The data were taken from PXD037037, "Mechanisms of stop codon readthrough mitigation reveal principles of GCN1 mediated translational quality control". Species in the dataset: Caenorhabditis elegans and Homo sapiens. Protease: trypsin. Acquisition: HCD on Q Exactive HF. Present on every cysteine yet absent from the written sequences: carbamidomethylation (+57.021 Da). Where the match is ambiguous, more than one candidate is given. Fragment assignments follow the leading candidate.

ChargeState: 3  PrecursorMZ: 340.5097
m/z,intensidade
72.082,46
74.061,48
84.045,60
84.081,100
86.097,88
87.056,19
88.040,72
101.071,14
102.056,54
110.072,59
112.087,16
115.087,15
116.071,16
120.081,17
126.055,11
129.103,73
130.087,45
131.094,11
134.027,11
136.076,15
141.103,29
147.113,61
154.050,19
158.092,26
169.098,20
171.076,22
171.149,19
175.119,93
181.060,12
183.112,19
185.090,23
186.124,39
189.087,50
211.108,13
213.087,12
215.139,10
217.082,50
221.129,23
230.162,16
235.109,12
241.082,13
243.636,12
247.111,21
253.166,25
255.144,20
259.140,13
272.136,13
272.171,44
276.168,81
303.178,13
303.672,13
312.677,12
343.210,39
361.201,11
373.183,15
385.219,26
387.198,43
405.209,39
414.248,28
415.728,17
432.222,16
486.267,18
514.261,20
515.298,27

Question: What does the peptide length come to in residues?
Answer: A total of 8 residues.

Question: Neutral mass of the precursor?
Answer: 1018.507 Da, from (m/z − 1.00728) × 3.

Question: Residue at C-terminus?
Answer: R, that is, arginine.

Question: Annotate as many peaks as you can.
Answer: [(175.119, "y1 +R"), (276.168, "y2 +T"), (405.209, "y3 +E"), (385.219, "b3 +LRD"), (514.261, "b4 +E"), (158.092, "y1-NH3"), (259.140, "y2-NH3"), (387.198, "y3-H2O"), (253.166, "b2-NH3"), (486.267, "a4"), (74.061, "T immonium"), (84.045, "E-H2O immonium"), (86.097, "L/I immonium"), (88.040, "D immonium"), (102.056, "E immonium"), (112.087, "R-NH3 immonium")]

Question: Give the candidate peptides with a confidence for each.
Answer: LRDETETR
How sure: secure

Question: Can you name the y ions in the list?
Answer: y1, y2 and y3.

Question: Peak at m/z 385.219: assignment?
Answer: The peak at m/z 385.219 belongs to b3, i.e. the first 3 residues (LRD), charge 1+.

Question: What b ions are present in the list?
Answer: b3 and b4.

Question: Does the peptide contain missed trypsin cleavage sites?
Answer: 1 missed: after R2.